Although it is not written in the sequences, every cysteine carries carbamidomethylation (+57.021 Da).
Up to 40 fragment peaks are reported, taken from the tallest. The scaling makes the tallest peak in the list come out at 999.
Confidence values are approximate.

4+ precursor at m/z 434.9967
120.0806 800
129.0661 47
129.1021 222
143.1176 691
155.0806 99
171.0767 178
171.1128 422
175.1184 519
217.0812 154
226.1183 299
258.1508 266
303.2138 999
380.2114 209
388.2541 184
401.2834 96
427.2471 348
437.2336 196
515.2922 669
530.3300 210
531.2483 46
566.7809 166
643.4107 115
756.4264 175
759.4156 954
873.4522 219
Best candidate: TDLSRPTLPGALPDKR
Match confidence: 90%
Mods: none
Molecular formula: C75H129N23O24
From protein: Malonyl-[acyl-carrier protein] O-methyltransferase (bioC, Q88QW9)
Species: Pseudomonas putida
Stretches of unproven order: T1-D2, L3-L8, P9-L12, P13-D14
Assignments: 175.1184 [y(1)] | 217.0812 [b(2)] | 226.1183 [int PGA] | 258.1508 [y(4)^2] | 303.2138 [y(2)] | 427.2471 [y(8)^2] | 515.2922 [y(4)]

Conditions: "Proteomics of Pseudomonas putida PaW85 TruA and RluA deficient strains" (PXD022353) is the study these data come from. The sample originates from Pseudomonas putida KT2440. Recorded for this sample: strain: PaW85 (KT2440 isogenic); material: whole cells; genotype: wild type; medium: M9 glucose + casamino acids; time: mid-log phase. Digest: trypsin. Data were collected on LTQ Orbitrap XL.